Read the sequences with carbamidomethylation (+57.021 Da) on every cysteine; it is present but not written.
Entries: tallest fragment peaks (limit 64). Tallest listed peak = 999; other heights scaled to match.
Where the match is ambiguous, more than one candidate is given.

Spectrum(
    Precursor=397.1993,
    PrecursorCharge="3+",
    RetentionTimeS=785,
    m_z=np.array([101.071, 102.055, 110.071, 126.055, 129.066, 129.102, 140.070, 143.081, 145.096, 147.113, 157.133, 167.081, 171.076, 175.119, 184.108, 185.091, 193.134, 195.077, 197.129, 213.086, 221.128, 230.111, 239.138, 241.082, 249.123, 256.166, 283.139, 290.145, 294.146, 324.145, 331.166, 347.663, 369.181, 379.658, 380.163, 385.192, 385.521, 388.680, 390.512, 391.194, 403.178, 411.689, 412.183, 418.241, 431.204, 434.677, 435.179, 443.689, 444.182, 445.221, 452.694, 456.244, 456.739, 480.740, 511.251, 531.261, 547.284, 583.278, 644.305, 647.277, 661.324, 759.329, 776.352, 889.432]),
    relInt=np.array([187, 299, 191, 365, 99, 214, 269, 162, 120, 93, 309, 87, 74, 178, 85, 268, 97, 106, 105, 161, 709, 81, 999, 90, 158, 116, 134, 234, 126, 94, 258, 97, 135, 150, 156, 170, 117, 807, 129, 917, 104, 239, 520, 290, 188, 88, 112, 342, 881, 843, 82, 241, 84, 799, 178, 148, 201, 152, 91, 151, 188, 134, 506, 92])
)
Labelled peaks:
  391.19 prec-18^3
  445.22 y(7)^2
  388.68 y(6)^2
  480.74 y(8)^2
  776.35 y(6)
  102.06 imm E
  418.24 y(3)
  331.17 y(5)^2
  290.15 y(2)
  547.28 y(4)
  661.32 y(5)
  101.07 a(1)
  175.12 y(1)
  511.25 b(5)-18
  213.09 b(2)-17
  380.16 y(6)-17^2
  531.26 y(9)^2
  759.33 y(6)-17
  283.14 b(3)-18
  889.43 y(7)
  644.31 y(5)-17
  230.11 b(2)
Shortlist:
- QTALDNEKDR: 0.99
Mods: none | Chemical formula: C47H80N16O20 | Calculated mass: 1188.5735 Da | Explained intensity: 44% | Cleavages seen: 9 of 9 | Organism: Homo sapiens | Measured neutral mass: 1188.576 Da

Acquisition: The biological source of the sample is Homo sapiens. Protein digestion was performed with trypsin. Fragmentation | HCD.